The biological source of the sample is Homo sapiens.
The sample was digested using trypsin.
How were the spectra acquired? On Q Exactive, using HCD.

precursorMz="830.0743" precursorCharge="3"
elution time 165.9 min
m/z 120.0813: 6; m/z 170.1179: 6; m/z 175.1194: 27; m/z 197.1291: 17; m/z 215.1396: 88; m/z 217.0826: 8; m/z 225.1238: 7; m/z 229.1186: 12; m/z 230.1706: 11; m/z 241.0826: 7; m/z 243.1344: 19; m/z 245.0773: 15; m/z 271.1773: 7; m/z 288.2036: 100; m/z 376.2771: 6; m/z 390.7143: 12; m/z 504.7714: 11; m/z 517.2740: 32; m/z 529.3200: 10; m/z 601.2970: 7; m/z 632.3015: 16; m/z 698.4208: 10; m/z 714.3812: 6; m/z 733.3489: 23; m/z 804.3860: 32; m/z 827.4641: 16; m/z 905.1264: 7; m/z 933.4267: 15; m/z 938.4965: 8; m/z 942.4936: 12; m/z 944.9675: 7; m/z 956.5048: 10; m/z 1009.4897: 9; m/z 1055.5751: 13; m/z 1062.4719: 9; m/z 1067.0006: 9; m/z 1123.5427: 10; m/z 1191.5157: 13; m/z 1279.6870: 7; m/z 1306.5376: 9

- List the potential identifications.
  EILDESLRLLDEEEATDNDLR
Confidence in the match: 99%

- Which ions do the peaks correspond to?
  175.1194 -> y1; 288.2036 -> y2; 517.2740 -> y4; 632.3015 -> y5; 733.3489 -> y6; 804.3860 -> y7; 933.4267 -> y8; 1062.4719 -> y9; 1191.5157 -> y10; 1306.5376 -> y11; 944.9675 -> y16 2+; 1009.4897 -> y17 2+; 1067.0006 -> y18 2+; 1123.5427 -> y19 2+; 243.1344 -> b2; 956.5048 -> b8; 271.1773 -> y2-NH3; 225.1238 -> b2-H2O; 938.4965 -> b8-H2O; 1279.6870 -> b11-H2O; 215.1396 -> a2; 217.0826 -> internal ES; 229.1186 -> internal LD; 245.0773 -> internal DE